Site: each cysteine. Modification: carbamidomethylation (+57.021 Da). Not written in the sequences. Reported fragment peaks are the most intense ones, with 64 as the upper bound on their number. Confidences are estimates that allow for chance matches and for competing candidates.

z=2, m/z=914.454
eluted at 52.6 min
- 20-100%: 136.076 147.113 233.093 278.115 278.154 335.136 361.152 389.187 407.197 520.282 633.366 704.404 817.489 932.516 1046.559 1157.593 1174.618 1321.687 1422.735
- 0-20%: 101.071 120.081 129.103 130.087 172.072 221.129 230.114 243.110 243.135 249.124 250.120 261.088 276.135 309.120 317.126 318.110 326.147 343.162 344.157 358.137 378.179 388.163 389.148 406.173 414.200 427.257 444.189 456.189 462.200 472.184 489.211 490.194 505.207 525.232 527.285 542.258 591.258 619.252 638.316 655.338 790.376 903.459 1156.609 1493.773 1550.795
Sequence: YNGATFQNDIALIEMK
Certainty: high
Other contenders: none
Elemental formula: C81H126N20O26S
Share of listed intensity explained: 85%
Source protein: Complement factor I (Cfi, Q61129)
Protein's organism: Mus musculus
Precursor neutral mass: 1826.893 Da
Assignments: 101.071 [imm(Q)], 120.081 [imm(F)], 129.103 [y1-H2O], 130.087 [y1-NH3], 136.076 [imm(Y)], 147.113 [y1], 172.072 [internal NG], 221.129 [internal TF-CO], 230.114 [internal GAT], 243.110 [internal QN], 243.135 [internal IE], 249.124 [internal TF], 250.120 [a2], 261.088 [b2-NH3], 276.135 [internal FQ], 278.115 [b2], 278.154 [y2], 317.126 [b3-H2O], 318.110 [b3-NH3], 335.136 [b3], 343.162 [internal NDI], 344.157 [internal NGAT], 358.137 [internal QND], 378.179 [a4], 388.163 [b4-H2O], 389.148 [b4-NH3], 389.187 [y3-H2O], 406.173 [b4], 407.197 [y3], 414.200 [internal NDIA], 427.257 [internal ALIE], 489.211 [b5-H2O], 490.194 [b5-NH3], 505.207 [internal FQND], 520.282 [y4], 633.366 [y5], 704.404 [y6], 817.489 [y7], 932.516 [y8], 1046.559 [y9], 1156.609 [y10-H2O], 1157.593 [y10-NH3], 1174.618 [y10], 1321.687 [y11], 1422.735 [y12], 1493.773 [y13], 1550.795 [y14]

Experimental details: The specimen is from Mus musculus. Recorded for this sample: material: blood plasma. Digestion protease: trypsin. Fragmentation type: HCD.